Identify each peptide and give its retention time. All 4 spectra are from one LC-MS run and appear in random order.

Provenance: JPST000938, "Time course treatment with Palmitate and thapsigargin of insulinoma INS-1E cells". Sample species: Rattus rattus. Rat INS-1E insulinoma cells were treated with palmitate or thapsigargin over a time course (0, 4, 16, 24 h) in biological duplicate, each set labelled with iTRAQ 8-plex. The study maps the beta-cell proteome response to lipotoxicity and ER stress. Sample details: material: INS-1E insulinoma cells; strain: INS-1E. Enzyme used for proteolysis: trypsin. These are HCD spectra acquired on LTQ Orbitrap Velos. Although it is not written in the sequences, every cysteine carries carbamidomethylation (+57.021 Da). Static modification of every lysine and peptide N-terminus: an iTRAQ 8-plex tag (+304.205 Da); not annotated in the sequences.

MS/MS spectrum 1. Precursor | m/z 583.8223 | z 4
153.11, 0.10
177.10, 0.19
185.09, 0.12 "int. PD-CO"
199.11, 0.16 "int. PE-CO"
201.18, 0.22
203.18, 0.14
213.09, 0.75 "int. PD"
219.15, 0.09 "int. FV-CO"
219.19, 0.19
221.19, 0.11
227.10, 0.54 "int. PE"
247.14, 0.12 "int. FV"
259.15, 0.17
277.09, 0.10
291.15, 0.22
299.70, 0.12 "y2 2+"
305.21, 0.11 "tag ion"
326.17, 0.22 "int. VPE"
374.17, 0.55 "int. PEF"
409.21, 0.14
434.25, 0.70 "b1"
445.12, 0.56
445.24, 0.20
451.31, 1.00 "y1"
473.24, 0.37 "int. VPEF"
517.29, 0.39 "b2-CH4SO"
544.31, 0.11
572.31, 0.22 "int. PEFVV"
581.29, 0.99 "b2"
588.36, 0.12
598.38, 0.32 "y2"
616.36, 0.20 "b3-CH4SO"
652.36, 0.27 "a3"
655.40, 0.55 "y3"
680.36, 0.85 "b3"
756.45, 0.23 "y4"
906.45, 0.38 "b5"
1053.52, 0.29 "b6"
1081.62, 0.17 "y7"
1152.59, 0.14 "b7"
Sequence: EM[Oxidation]VPEFVVPDLTGFK
How sure: 0.99
RT: 80.1 min

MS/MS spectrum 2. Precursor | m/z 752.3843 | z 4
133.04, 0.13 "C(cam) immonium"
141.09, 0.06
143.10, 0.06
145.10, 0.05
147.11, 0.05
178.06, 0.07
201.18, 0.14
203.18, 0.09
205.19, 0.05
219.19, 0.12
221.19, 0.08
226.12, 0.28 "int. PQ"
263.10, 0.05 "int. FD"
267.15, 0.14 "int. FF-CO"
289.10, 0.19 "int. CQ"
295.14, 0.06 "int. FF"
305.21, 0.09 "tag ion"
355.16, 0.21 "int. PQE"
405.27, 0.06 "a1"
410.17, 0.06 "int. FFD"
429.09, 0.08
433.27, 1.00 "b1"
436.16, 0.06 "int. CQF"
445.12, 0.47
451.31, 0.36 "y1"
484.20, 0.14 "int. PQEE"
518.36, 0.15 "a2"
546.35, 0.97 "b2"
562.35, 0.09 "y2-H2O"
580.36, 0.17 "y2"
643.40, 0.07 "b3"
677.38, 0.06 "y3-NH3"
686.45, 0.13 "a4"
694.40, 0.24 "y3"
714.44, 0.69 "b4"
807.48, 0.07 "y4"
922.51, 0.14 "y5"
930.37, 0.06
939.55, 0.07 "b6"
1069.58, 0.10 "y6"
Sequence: QIPAPQEESACQFFFDLNEK
How sure: 0.99
RT: 78.1 min

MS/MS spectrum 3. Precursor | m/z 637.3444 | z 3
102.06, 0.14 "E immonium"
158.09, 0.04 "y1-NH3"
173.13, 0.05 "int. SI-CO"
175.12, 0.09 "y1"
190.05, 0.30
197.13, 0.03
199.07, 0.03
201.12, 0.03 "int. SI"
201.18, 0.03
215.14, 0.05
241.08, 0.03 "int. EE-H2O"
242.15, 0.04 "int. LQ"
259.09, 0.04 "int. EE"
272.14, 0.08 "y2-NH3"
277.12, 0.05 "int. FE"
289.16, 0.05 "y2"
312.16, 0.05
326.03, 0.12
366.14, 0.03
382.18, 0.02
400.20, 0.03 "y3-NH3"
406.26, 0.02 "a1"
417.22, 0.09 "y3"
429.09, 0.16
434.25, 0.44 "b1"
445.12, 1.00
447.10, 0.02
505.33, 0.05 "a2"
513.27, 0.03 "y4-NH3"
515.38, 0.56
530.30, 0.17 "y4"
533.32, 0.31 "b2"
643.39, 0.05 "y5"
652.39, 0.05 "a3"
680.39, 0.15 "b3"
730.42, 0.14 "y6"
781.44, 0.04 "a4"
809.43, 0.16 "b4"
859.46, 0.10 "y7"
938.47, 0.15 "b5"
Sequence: EVFEEIESILQNR
How sure: 0.99
RT: 91.6 min

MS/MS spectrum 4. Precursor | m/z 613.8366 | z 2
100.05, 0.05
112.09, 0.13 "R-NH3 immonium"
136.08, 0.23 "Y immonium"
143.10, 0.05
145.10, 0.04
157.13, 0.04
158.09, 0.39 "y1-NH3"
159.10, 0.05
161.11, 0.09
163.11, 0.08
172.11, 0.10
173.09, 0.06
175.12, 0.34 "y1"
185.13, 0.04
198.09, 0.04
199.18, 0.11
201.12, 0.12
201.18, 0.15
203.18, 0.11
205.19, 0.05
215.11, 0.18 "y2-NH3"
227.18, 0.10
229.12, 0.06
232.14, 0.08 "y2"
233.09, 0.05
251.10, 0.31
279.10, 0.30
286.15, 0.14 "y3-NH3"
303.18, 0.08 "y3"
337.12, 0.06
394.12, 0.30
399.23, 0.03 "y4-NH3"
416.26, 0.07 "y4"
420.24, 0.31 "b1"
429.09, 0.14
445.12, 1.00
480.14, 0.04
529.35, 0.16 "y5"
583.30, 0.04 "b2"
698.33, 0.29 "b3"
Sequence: DYDILAGR
How sure: 0.99
RT: 55.7 min